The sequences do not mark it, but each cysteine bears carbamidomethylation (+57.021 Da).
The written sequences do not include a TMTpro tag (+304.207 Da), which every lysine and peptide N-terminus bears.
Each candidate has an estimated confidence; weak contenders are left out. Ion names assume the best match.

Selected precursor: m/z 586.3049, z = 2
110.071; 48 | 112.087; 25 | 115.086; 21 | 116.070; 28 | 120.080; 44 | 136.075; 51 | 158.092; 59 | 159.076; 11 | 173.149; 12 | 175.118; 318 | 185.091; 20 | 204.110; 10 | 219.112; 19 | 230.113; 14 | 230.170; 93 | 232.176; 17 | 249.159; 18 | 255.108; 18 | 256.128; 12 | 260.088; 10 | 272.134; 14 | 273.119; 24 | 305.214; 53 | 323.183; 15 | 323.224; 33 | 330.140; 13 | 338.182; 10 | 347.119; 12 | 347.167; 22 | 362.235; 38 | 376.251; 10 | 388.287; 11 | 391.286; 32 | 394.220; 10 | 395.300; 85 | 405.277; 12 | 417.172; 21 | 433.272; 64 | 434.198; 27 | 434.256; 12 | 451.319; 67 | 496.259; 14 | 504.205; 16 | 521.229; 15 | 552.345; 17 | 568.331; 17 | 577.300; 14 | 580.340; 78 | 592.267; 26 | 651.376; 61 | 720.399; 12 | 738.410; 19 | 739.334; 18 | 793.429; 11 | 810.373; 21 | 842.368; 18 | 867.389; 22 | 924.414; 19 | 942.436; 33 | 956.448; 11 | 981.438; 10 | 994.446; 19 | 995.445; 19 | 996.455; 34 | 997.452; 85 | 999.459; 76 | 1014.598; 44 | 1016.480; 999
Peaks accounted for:
175.118: y1
347.167: y3
434.198: y4
521.229: y5
592.267: y6
739.334: y7
810.373: y8
362.235: b1
433.272: b2
580.340: b3
651.376: b4
738.410: b5
158.092: y1-NH3
272.134: y2-H2O
273.119: y2-NH3
330.140: y3-NH3
417.172: y4-NH3
504.205: y5-NH3
720.399: b5-H2O
405.277: a2
552.345: a3
577.300: precursor-H2O^2
260.088: int SGD
347.119: int SSGD
112.087: immonium R-NH3
120.080: immonium F
305.214: intact tag
Sequence: GAFASSGDR
P(correct): 0.99
Precursor error: -0.1 ppm
Bond coverage: 7 of 8
Protein match: Tapasin-related protein (Tapbpl, Q8VD31)

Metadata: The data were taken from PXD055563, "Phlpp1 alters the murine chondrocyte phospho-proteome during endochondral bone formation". Derived from Mus musculus. Recorded for this sample: material: chondrocytes; extract: total protein (unenriched); fraction: 12. Cleavage enzyme: trypsin. The instrument used was Orbitrap Fusion Lumos.